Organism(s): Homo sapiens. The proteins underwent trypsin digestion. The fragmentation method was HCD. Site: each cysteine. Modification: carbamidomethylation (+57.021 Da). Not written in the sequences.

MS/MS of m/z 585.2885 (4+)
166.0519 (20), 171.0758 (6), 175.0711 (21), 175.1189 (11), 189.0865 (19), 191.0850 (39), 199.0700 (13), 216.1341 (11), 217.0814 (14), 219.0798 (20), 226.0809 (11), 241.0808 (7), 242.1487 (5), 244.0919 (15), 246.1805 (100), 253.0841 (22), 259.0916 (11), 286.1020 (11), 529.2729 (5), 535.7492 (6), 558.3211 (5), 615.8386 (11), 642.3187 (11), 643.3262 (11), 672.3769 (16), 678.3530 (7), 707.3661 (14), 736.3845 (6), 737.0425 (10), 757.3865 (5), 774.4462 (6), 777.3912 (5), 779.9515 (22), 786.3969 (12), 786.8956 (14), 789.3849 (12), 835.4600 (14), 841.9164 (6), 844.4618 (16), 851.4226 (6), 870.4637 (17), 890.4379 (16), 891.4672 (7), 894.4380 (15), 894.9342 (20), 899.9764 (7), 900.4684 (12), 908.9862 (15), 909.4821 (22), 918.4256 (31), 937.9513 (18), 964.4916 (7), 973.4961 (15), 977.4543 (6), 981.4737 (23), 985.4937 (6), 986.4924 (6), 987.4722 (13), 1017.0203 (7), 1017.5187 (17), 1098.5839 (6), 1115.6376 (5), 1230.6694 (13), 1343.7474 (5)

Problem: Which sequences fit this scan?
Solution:
* MSSSEEESKIDLLDRKEDVK [near certain]

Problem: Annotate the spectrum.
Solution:
175.0711,SS internal
189.0865,SE-CO internal
191.0850,a2
199.0700,SE-H2O internal
216.1341,SK internal
217.0814,SE internal
219.0798,b2
241.0808,EE-H2O internal
246.1805,y2
259.0916,EE internal
529.2729,DRKE internal
558.3211,y9++
615.8386,y10++
672.3769,y11++
678.3530,y17+++
707.3661,y18+++
736.3845,y19+++
774.4462,y6
779.9515,y13++
835.4600,y14-H2O++
844.4618,y14++
899.9764,y15-H2O++
900.4684,y15-NH3++
908.9862,y15++
909.4821,y15++ M+1
964.4916,y16-H2O++
973.4961,y16++
1017.0203,y17++
1115.6376,y9
1230.6694,y10
1343.7474,y11

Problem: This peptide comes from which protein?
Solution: Tyrosine--tRNA ligase, cytoplasmic (YARS1, P54577), residues 223 to 242.

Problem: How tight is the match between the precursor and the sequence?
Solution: Using the theoretical m/z of 585.2915, one obtains an error of -5.2 ppm.